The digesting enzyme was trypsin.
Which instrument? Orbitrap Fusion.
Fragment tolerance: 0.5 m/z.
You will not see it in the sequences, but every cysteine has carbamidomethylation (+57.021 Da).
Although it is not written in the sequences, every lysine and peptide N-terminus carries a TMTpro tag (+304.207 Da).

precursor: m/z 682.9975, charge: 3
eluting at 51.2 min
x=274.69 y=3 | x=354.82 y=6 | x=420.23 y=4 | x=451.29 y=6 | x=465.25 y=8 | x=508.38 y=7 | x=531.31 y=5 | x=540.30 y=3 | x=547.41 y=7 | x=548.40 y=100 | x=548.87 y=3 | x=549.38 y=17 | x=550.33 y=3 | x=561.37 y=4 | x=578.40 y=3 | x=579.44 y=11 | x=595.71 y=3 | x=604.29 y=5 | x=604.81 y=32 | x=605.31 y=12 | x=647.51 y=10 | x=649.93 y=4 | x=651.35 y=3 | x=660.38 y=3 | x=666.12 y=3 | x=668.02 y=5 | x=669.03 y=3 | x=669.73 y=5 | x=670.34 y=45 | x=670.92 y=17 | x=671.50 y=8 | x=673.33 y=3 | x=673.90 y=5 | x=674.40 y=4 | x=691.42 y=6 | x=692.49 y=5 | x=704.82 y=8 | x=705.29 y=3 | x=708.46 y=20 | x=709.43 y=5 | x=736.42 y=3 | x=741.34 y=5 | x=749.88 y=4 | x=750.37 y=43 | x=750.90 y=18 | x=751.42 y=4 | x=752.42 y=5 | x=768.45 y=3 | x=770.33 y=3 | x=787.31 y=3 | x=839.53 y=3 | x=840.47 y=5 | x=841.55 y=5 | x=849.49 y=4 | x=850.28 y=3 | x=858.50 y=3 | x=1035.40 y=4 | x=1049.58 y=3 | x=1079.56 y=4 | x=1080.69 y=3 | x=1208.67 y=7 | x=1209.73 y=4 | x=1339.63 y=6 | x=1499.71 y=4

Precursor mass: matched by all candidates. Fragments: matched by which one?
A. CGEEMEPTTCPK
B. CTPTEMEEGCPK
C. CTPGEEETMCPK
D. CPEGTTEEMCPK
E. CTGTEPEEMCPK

Final answer: D, CPEGTTEEMCPK. Ion types: b and y; matched: 9 for A, 10 for B, 14 for C, 16 for D and 14 for E.

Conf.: secure, 99%
Annotated peaks: 548.40 is y2, 670.34 is b9²⁺, 750.37 is b10²⁺, 604.81 is b8²⁺, 708.46 is y3, 465.25 is b1, 1208.67 is b8, 451.29 is y1, 1339.63 is b9, 354.82 is y3²⁺, 741.34 is b10-H2O²⁺, 709.43 is y3 isotope, 1079.56 is b7, 849.49 is b5, 1209.73 is b8 isotope, 1499.71 is b10, 420.23 is y4²⁺, 839.53 is y4, 673.33 is b3-H2O, 1080.69 is b7 isotope, 274.69 is y2²⁺